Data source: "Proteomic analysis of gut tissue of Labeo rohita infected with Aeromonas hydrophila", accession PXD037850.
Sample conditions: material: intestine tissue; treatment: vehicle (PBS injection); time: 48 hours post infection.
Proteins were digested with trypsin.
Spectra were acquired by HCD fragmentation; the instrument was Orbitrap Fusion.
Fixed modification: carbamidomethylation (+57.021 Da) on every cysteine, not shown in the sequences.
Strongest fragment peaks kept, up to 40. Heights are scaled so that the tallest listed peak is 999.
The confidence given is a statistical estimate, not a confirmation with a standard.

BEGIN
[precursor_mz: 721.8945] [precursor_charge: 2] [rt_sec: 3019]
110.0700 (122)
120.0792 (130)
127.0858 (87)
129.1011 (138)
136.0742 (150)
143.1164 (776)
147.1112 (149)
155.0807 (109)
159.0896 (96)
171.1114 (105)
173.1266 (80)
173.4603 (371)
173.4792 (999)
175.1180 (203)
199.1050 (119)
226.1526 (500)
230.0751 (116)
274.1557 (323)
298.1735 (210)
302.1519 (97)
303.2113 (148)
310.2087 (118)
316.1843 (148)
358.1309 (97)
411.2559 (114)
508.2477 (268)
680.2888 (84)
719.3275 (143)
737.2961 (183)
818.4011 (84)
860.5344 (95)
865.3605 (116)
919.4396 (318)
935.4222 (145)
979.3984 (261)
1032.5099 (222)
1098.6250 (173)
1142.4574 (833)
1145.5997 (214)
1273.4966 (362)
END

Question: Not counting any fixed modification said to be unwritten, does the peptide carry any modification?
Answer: No, nothing to report.

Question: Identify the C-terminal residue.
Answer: R, that is, arginine.

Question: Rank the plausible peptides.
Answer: TPVLLTVGEDDKR (prob. 0.99)

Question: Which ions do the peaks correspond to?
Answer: 175.1180 is y1, 303.2113 is y2, 719.3275 is y6, 818.4011 is y7, 919.4396 is y8, 1032.5099 is y9, 1145.5997 is y10, 199.1050 is b2, 298.1735 is b3, 411.2559 is b4, 508.2477 is y9-NH3 2+, 171.1114 is a2, 310.2087 is int(PVL)